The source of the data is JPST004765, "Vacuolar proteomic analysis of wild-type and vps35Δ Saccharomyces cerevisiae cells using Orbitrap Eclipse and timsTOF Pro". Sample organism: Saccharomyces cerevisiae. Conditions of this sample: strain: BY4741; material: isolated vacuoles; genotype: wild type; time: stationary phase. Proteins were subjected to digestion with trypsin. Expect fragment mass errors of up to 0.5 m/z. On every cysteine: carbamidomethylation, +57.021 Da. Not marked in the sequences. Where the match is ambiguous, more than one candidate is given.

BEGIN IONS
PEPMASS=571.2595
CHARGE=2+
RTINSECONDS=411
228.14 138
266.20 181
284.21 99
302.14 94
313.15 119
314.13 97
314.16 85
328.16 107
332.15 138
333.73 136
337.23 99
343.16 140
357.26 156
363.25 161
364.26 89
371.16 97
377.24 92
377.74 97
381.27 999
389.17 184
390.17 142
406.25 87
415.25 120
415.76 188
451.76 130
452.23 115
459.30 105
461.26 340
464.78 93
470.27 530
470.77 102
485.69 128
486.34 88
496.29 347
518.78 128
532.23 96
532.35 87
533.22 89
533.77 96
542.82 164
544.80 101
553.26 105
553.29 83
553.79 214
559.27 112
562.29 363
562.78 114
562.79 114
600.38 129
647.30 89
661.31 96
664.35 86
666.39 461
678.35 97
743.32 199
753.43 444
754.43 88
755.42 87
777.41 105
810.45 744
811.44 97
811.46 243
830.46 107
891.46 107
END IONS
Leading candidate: SDEGSGLDPHK
Estimated probability: 99%
Modifications: none; Molecular formula: C46H72N14O20; Calculated mass: 1140.5047 Da; Mass error: -0.2 ppm; Intensity explained: 52%; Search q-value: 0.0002; Organism: Saccharomyces cerevisiae; Measured neutral mass: 1140.504 Da; Cleavage: one end was not made by the enzyme
Assignments: 284.21 is y2+, 381.27 is y3+, 496.29 is y4+, 666.39 is y6+, 333.73 is y6++, 753.43 is y7+, 377.24 is y7++, 810.45 is y8+, 470.27 is y9++, 332.15 is b3+, 389.17 is b4+, 266.20 is y2-H2O+, 363.25 is y3-H2O+, 461.26 is y9-H2O++, 371.16 is b4-H2O+, 743.32 is b8-H2O+, 562.29 is p-H2O++, 754.43 is y7+ M+1, 811.44 is y8+ M+1